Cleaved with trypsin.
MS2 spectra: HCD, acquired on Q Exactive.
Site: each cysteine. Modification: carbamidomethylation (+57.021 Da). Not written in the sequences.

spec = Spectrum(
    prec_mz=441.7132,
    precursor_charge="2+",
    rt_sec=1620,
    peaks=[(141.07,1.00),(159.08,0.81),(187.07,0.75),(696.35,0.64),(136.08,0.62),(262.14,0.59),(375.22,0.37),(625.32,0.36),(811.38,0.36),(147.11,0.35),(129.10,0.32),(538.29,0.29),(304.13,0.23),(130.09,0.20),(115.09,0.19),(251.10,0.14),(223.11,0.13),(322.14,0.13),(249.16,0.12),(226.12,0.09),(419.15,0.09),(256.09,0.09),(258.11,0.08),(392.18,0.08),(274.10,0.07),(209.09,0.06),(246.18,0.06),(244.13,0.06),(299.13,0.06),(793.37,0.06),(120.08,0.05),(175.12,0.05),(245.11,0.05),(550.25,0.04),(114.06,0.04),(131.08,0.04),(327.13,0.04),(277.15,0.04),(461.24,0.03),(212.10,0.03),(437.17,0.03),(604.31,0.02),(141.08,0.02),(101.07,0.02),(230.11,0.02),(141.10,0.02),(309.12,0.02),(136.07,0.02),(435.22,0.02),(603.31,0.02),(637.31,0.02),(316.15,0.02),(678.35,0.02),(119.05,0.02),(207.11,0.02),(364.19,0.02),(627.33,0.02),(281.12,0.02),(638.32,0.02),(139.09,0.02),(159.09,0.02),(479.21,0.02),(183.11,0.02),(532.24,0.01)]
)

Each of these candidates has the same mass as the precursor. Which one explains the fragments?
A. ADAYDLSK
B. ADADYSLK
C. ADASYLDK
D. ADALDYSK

It is C, ADASYLDK. Matched b and y ions: 6 for A, 6 for B, 9 for C and 6 for D.

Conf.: confident, 99%
Peaks accounted for: 129.10 y1-H2O; 130.09 y1-NH3; 136.08 imm Y; 147.11 y1; 159.08 a2; 187.07 b2; 223.11 int. SY-CO; 230.11 a3; 244.13 y2-H2O; 245.11 y2-NH3; 249.16 int. YL-CO; 251.10 int. SY; 256.09 int. DAS-H2O; 258.11 b3; 262.14 y2; 274.10 int. DAS; 277.15 int. YL; 304.13 int. ASY-H2O; 322.14 int. ASY; 327.13 b4-H2O; 364.19 int. SYL; 375.22 y3; 392.18 int. YLD; 435.22 int. ASYL; 437.17 int. DASY; 479.21 int. SYLD; 538.29 y4; 625.32 y5; 678.35 y6-H2O; 696.35 y6; 793.37 y7-H2O; 811.38 y7